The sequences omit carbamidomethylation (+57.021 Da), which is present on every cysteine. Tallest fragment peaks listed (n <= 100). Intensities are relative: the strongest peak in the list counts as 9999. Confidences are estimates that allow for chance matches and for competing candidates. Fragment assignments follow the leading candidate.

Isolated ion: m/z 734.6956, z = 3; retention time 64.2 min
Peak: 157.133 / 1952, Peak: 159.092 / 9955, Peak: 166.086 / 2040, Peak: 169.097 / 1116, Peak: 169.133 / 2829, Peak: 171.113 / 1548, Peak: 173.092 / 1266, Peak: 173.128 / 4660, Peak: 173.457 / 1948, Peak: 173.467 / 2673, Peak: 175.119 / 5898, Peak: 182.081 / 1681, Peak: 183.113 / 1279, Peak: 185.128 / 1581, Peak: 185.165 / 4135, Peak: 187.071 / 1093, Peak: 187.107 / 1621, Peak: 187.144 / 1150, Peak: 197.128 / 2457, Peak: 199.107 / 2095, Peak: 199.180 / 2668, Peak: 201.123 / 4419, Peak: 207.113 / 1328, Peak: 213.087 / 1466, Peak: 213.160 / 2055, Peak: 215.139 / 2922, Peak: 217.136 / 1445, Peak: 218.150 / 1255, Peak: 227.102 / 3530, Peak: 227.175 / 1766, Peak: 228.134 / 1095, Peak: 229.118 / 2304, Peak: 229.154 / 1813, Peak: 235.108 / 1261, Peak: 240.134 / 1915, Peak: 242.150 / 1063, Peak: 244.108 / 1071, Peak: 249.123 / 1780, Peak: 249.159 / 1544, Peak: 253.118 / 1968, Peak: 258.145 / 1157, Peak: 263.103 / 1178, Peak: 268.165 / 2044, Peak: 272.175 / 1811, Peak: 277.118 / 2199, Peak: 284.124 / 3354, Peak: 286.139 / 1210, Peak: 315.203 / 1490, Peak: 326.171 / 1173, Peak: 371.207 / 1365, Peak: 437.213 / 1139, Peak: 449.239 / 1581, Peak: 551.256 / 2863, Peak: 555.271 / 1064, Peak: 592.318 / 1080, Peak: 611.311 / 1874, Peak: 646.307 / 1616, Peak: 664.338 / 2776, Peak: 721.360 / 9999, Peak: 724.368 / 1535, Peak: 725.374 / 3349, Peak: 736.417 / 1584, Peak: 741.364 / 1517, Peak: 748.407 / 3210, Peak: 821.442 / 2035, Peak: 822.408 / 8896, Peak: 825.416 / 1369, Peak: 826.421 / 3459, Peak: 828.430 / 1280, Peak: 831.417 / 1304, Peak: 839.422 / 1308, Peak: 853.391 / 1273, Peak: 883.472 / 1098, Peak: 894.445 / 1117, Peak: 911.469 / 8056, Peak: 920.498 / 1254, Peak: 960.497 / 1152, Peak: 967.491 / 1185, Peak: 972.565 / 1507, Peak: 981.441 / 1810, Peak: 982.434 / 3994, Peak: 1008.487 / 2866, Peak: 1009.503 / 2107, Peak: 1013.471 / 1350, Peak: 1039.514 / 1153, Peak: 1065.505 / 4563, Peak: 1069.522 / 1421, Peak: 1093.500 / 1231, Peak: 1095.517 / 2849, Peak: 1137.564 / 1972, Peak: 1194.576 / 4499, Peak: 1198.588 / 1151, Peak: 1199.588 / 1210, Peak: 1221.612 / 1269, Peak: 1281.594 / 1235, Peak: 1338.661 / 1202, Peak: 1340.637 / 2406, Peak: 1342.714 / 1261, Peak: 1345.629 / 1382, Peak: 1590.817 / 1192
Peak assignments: 721.36: y6; 159.09: W immonium; 822.41: y7; 911.47: b9; 175.12: y1; 1065.51: y9; 1194.58: b12; 826.42: b16++; 284.12: int. PEG; 748.41: b8; 1008.49: y8; 551.26: y4; 664.34: y5; 1137.56: b11; 646.31: y11++; 171.11: b2; 741.36: b14++; 437.21: y3; 894.45: b9-NH3; 883.47: a9; 228.13: b3; 592.32: b6
Assignment: GIGNIHGVYPEGWTGLNFDR (almost certain)
PTMs: none; Elemental formula: C100H144N28O29; Monoisotopic mass: 2201.0654 Da; Share of listed intensity explained: 37%; Backbone bonds with an ion: 13 of 19; Precursor neutral mass: 2201.065 Da; Termini: one end was not made by the enzyme; Residues the ladder does not order: G1-I2, N4-H6, G7-V8, P10-E11, F18-D19

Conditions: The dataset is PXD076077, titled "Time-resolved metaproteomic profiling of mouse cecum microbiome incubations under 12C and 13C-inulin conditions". Protease used: trypsin. The measurements used Orbitrap Fusion as the mass spectrometer and HCD for fragmentation.